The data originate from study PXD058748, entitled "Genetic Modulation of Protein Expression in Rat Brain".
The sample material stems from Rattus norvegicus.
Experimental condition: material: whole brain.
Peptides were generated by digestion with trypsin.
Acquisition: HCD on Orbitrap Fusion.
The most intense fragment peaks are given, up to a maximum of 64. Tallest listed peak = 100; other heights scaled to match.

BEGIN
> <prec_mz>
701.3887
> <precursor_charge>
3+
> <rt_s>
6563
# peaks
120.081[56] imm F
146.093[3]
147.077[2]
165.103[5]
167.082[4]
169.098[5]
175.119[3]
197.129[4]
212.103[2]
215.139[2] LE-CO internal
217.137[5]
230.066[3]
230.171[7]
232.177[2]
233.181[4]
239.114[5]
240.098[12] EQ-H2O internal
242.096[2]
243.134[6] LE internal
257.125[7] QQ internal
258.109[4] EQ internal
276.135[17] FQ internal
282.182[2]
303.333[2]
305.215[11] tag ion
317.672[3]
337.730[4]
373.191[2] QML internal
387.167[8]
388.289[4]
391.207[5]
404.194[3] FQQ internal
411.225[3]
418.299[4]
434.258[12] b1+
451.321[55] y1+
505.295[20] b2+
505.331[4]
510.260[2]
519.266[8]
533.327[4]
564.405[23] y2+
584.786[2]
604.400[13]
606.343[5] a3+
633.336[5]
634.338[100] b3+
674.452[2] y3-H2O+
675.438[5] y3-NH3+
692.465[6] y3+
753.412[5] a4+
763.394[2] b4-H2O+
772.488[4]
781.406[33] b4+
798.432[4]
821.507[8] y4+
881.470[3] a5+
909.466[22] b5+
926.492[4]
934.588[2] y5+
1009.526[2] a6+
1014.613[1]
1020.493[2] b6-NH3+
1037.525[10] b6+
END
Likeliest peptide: [TMTpro]-EAEFQQMLEQLK[TMTpro]
Match confidence: high
Modified residues: a TMTpro tag on the N-terminus and a TMTpro tag on K12; Molecular formula: C81[13C]14H154N18[15N]4O28S; Calculated mass: 2101.1375 Da; Error: +3.2 ppm; Bond coverage: 11 of 11; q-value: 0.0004; Precursor neutral mass: 2101.144 Da; Order not shown by the fragments: none